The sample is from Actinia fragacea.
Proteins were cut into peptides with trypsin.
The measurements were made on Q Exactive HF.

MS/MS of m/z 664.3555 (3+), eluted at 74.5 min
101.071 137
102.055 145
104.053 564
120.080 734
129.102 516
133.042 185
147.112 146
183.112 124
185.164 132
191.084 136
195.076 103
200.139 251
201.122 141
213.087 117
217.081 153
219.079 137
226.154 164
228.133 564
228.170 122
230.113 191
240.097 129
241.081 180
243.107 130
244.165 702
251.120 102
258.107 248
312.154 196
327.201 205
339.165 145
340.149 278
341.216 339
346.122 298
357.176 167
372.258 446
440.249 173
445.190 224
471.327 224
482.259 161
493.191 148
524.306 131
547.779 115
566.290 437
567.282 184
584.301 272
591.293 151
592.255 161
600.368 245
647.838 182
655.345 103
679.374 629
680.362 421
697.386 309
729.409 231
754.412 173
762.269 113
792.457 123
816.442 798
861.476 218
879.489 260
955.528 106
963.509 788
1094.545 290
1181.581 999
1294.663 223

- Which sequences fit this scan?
  QEVLNLLSMFSEEVKPK
Est. probability: 99%

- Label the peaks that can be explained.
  {"1181.581": "y10", "816.442": "y7", "963.509": "y8", "120.080": "imm F", "244.165": "y2", "679.374": "b6-H2O", "104.053": "imm M", "228.133": "internal-LN", "129.102": "y1-H2O", "372.258": "y3", "566.290": "b5-H2O", "680.362": "b6-NH3", "341.216": "internal-LNL", "697.386": "b6", "346.122": "internal-SEE", "1094.545": "y9", "340.149": "b3-NH3", "584.301": "b5", "879.489": "b8-H2O", "200.139": "internal-LN-CO", "258.107": "b2", "600.368": "y5", "729.409": "y6", "471.327": "y4", "445.190": "internal-SEEV", "1294.663": "y11", "327.201": "internal-VLN", "230.113": "a2", "647.838": "y11++", "241.081": "b2-NH3", "357.176": "b3", "226.154": "y2-H2O", "482.259": "y8++", "217.081": "internal-SE", "591.293": "y10++", "493.191": "internal-FSEE", "147.112": "y1", "339.165": "b3-H2O", "102.055": "imm E", "201.122": "internal-LS", "101.071": "a1", "219.079": "internal-SM", "191.084": "internal-SM-CO", "240.097": "b2-H2O", "183.112": "internal-LS-H2O", "792.457": "b7-H2O", "228.170": "internal-VK", "547.779": "y9++"}

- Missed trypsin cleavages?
  No site was missed.

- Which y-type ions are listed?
  y1, y2, y3, y4, y5, y6, y7, y8, y9, y10 and y11.